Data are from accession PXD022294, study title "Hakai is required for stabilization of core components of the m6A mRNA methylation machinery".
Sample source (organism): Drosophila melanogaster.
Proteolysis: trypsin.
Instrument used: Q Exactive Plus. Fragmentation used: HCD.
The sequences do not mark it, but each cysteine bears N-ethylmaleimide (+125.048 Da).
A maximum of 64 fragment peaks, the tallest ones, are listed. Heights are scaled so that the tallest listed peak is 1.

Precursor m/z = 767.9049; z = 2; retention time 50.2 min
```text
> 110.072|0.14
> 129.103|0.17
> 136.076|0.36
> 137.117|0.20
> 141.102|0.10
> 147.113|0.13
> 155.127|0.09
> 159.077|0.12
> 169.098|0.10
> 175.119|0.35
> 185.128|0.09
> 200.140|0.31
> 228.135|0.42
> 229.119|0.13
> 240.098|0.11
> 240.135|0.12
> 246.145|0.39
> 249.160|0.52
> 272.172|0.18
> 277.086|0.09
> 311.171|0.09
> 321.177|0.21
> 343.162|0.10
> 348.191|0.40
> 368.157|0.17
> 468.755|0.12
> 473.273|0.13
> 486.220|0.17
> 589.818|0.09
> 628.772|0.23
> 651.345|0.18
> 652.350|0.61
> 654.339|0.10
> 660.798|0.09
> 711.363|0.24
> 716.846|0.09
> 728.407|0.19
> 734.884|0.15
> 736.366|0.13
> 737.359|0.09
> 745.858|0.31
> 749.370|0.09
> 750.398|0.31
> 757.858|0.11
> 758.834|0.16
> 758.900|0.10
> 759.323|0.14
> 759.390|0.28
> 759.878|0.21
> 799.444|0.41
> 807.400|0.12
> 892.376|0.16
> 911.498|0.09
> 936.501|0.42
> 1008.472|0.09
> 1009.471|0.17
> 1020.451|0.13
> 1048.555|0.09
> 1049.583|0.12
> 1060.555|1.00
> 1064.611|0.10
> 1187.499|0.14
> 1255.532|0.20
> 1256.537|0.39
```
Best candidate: INEELHASQQLPR
How sure: confident
Could also be: n/a
Molecular formula: C65H107N21O22
Monoisotopic mass: 1533.7900 Da
Bond coverage: 9 of 12
Protein match: LD08718p (Regnase-1, Q8T0D9)
Location: 481-493
Observed mass: 1533.795 Da
Peak assignments: 936.50 y8, 228.14 b2, 799.44 y7, 175.12 y1, 200.14 a2, 759.39 prec-NH3^2, 711.36 y12^2, 728.41 y6, 272.17 y2, 486.22 b4, 110.07 H immonium, 736.37 b6, 468.76 y8^2, 807.40 b7, 1049.58 y9, 758.90 prec-H2O^2, 654.34 y11^2, 589.82 y10^2